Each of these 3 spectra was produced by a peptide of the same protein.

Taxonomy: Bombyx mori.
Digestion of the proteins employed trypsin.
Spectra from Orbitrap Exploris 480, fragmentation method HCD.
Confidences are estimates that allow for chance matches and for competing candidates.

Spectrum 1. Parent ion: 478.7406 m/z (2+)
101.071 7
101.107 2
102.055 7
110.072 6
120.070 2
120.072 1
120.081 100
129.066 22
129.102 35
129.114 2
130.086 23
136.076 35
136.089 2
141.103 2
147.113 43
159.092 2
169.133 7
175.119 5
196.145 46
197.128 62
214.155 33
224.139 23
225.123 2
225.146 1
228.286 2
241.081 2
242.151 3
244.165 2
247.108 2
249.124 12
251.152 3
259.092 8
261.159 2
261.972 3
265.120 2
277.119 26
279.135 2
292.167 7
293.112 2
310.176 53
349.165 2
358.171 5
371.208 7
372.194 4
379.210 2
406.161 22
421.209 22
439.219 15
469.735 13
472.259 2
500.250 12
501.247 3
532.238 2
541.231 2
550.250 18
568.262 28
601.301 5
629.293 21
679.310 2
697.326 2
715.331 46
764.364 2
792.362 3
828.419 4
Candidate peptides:
1. QIFEEYK, 99%
What each peak is:
m/z 101.071: a1+
m/z 101.107: immonium K
m/z 102.055: immonium E
m/z 120.081: immonium F
m/z 129.102: y1-H2O+
m/z 130.086: y1-NH3+
m/z 136.076: immonium Y
m/z 147.113: y1+
m/z 214.155: a2+
m/z 224.139: b2-H2O+
m/z 225.123: b2-NH3+
m/z 241.081: int EE-H2O
m/z 242.151: b2+
m/z 249.124: int FE-CO
m/z 259.092: int EE
m/z 261.159: int IF
m/z 265.120: int EY-CO
m/z 277.119: int FE
m/z 292.167: y2-H2O+
m/z 293.112: int EY
m/z 310.176: y2+
m/z 349.165: y5-H2O++
m/z 358.171: y5++
m/z 371.208: b3-H2O+
m/z 372.194: b3-NH3+
m/z 406.161: int FEE
m/z 421.209: y3-H2O+
m/z 439.219: y3+
m/z 469.735: prec-H2O++
m/z 500.250: b4-H2O+
m/z 550.250: y4-H2O+
m/z 568.262: y4+
m/z 629.293: b5-H2O+
m/z 697.326: y5-H2O+
m/z 715.331: y5+
m/z 792.362: b6-H2O+
m/z 828.419: y6+

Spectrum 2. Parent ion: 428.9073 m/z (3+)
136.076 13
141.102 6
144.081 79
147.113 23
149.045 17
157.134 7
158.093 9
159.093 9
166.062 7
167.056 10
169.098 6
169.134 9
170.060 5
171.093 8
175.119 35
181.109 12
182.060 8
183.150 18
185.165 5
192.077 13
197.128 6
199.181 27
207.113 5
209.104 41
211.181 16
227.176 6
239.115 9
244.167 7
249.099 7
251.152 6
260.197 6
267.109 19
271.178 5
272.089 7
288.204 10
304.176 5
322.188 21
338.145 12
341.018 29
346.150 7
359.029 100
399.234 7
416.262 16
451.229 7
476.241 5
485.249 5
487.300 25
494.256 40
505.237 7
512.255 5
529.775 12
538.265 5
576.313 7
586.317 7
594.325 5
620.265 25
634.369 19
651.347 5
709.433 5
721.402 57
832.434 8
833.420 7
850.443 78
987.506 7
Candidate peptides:
1. ILAHESFAQLR, 99%
What each peak is:
m/z 158.093: y1-NH3+
m/z 175.119: y1+
m/z 199.181: a2+
m/z 227.176: b2+
m/z 271.178: y2-NH3+
m/z 288.204: y2+
m/z 322.188: int LAH
m/z 338.145: int AHE
m/z 399.234: y3-NH3+
m/z 416.262: y3+
m/z 451.229: int LAHE
m/z 485.249: y8-H2O++
m/z 487.300: y4+
m/z 494.256: y8++
m/z 529.775: y9++
m/z 586.317: y10++
m/z 634.369: y5+
m/z 651.347: b6+
m/z 721.402: y6+
m/z 832.434: y7-H2O+
m/z 833.420: y7-NH3+
m/z 850.443: y7+
m/z 987.506: y8+

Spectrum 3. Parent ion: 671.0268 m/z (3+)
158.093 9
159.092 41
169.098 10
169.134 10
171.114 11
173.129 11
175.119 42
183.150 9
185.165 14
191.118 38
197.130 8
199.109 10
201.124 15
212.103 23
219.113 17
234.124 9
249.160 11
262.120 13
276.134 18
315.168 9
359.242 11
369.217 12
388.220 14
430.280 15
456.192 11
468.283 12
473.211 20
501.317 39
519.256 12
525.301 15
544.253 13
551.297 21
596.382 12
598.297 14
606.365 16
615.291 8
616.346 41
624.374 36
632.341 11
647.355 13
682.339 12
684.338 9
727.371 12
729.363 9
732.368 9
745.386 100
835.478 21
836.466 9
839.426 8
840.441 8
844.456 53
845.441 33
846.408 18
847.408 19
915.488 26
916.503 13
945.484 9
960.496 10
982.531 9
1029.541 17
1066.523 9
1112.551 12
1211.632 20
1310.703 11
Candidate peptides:
1. APTVVGVPNFNAVEDAAALR, 99%
What each peak is:
m/z 158.093: y1-NH3+
m/z 169.098: b2+
m/z 169.134: int VP-CO
m/z 171.114: int AV
m/z 173.129: int TV-CO
m/z 175.119: y1+
m/z 197.130: int VP
m/z 199.109: int PT
m/z 201.124: int TV
m/z 212.103: int PN
m/z 234.124: int NF-CO
m/z 262.120: int NF
m/z 359.242: y3+
m/z 369.217: b4+
m/z 430.280: y4+
m/z 468.283: b5+
m/z 501.317: y5+
m/z 525.301: b6+
m/z 544.253: int PNFNA
m/z 596.382: a7+
m/z 606.365: b7-H2O+
m/z 616.346: y6+
m/z 624.374: b7+
m/z 727.371: y7-H2O+
m/z 745.386: y7+
m/z 835.478: b9+
m/z 844.456: y8+
m/z 915.488: y9+
m/z 982.531: b10+
m/z 1029.541: y10+

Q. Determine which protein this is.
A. Annexin (778459, Q2F5T7).

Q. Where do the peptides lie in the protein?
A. APTVVGVPNFNAVEDAAALR (6-25), ILAHESFAQLR (201-211), QIFEEYK (212-218).

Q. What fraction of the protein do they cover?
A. Coverage by residue: 38 of 324 (12%).